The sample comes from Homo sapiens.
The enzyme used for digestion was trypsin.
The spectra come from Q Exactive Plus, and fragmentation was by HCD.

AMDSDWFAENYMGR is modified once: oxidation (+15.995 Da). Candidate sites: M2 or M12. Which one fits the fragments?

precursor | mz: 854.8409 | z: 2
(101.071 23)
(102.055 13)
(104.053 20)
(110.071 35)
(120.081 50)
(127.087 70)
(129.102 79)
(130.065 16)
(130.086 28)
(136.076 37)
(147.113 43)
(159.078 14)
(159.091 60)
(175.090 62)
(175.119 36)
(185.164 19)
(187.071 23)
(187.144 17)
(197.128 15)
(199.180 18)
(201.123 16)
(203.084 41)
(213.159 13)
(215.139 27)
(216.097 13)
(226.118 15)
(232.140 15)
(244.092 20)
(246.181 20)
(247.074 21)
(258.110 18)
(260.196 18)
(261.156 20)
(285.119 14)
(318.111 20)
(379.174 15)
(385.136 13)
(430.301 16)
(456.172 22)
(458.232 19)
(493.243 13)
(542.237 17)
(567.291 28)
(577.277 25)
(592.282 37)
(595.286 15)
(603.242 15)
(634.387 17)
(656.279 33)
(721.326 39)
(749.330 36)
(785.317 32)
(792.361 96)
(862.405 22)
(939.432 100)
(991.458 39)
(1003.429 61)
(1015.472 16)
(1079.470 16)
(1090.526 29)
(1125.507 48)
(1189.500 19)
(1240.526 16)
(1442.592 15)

The position is M12, as in AMDSDWFAENYM[Oxidation]GR. Ion evidence (b2+ at 203.084, y5+ at 656.279 and y8+ at 1003.429) fits M12, not M2.

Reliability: 0.99
Assignments:
* 175.119 = y1+ +R
* 232.140 = y2+ +G
* 379.174 = y3+ +M[Oxidation]
* 542.237 = y4+ +Y
* 656.279 = y5+ +N
* 785.317 = y6+ +E
* 1003.429 = y8+ +FA
* 1189.500 = y9+ +W
* 203.084 = b2+ +AM
* 318.111 = b3+ +D
* 592.282 = y5-CH4SO+
* 721.326 = y6-CH4SO+
* 792.361 = y7-CH4SO+
* 939.432 = y8-CH4SO+
* 1125.507 = y9-CH4SO+
* 1442.592 = y12-CH4SO+
* 175.090 = a2+
* 102.055 = E immonium
* 104.053 = M immonium
* 120.081 = F immonium
* 136.076 = Y immonium
* 159.091 = W immonium